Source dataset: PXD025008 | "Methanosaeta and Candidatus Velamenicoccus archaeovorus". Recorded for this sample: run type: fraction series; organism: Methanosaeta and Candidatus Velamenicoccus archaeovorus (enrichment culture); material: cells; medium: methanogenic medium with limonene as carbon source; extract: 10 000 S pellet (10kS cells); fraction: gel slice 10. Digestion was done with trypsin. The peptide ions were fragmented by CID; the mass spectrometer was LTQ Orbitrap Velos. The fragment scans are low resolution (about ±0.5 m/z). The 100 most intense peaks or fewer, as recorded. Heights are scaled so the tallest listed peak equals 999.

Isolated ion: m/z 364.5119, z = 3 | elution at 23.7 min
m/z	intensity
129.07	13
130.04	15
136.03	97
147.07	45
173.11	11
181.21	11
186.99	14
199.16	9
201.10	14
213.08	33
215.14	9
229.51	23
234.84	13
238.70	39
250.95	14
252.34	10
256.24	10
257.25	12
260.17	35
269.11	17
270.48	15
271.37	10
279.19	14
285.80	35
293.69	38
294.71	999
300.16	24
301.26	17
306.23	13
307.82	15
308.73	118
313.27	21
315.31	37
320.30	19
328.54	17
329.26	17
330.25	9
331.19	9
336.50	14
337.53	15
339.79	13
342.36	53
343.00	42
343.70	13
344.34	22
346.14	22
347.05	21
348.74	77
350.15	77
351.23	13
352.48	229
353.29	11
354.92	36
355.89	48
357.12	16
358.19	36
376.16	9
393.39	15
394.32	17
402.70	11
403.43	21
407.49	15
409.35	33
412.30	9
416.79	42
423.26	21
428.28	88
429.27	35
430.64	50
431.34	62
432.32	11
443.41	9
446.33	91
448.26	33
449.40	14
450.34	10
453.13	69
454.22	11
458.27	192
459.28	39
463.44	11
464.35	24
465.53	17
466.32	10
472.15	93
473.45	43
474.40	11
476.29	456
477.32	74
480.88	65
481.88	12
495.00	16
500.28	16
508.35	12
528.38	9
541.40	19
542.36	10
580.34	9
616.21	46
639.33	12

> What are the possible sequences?
#1 MHSPYDTIK | 99%

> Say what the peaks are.
y1 147.07, y2 260.17, y4 476.29, y4(2+) 238.70, y8(2+) 480.88, b4 453.13, b5 616.21, b5(2+) 308.73, y4-H2O 458.27, y8-NH3(2+) or y8-H2O(2+) 472.15, imm. Y 136.03, b4+i 454.22, y4-H2O+i 459.28, y4+i 477.32

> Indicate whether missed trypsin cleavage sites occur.
There are none.

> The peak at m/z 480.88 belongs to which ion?
Ion y8(2+) is the peak at m/z 480.88: the last 8 residues (HSPYDTIK), charge 2+.